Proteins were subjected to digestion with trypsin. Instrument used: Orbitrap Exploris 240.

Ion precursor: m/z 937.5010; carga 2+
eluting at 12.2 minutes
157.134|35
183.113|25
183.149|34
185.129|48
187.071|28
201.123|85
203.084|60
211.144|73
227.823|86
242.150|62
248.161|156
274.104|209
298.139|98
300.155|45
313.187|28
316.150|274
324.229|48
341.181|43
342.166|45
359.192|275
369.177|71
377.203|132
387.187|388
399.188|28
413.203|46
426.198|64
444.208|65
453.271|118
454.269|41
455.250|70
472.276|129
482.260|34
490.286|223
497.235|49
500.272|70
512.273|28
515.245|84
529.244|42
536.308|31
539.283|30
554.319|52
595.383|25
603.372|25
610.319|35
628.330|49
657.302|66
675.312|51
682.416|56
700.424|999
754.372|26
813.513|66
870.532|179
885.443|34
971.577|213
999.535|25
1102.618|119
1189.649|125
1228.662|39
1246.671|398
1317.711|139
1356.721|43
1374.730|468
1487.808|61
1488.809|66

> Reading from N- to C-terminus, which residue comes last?
Lysine [K].

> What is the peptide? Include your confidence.
LSDALGAGSMTGLPIIETK
Assignment confidence: high

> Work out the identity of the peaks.
internal AL-CO (157.13), b2-H2O (183.11), internal LP-CO (183.15), internal AL (185.13), internal DA (187.07), b2 (201.12), internal LP (211.14), internal ALG (242.15), y2 (248.16), internal SDA (274.10), b3-H2O (298.14), internal DAL (300.16), internal ALGA (313.19), b3 (316.15), internal LPI (324.23), y3-H2O (359.19), b4-H2O (369.18), y3 (377.20), b4 (387.19), internal PIIE (453.27), y4-H2O (472.28), b5-H2O (482.26), y4 (490.29), b5 (500.27), b6-H2O (539.28), internal PIIET (554.32), y5 (603.37), b7-H2O (610.32), b7 (628.33), y6-H2O (682.42), y6 (700.42), b9-H2O (754.37), y7 (813.51), y8 (870.53), y9 (971.58), y10 (1102.62), y11 (1189.65), y12-H2O (1228.66), y12 (1246.67), y13 (1317.71), y14-H2O (1356.72), y14 (1374.73), y15 (1487.81), y15 isotope (1488.81)

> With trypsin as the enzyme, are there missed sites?
None were missed.

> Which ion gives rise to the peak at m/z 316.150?
m/z: 316.150 | Ion: b3 | Description: the first 3 residues (LSD), charge 1+